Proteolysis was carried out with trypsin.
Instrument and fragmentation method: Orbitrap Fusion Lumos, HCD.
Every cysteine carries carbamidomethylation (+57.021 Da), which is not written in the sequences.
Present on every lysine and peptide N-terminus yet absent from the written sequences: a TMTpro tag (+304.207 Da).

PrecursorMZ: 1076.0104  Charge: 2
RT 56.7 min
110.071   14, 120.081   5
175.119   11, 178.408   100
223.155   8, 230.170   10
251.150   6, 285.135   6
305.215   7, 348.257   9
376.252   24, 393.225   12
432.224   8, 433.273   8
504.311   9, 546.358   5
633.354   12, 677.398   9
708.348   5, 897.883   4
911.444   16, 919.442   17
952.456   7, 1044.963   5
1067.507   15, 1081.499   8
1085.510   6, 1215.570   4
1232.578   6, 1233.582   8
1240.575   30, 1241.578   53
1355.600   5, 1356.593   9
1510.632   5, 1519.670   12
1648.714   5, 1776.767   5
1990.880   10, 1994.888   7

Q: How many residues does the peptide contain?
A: Peptide length = 15 residues.

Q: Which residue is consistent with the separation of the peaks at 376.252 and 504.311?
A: The separation is 128.059, consistent with glutamine (Q) at residue mass 128.059.

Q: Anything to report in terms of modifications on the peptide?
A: No modifications to list.

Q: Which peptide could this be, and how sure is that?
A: AQEYDSSFPNWEFAR [almost certain]

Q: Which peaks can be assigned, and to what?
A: 175.119 -> y1, 393.225 -> y3, 708.348 -> y5, 919.442 -> y7, 1240.575 -> y10, 1355.600 -> y11, 376.252 -> b1, 504.311 -> b2, 633.354 -> b3, 911.444 -> b5, 1085.510 -> b7, 1232.578 -> b8, 348.257 -> a1, 120.081 -> imm(F), 305.215 -> tag ion, 1233.582 -> b8 isotope

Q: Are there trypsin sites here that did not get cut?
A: The peptide contains none.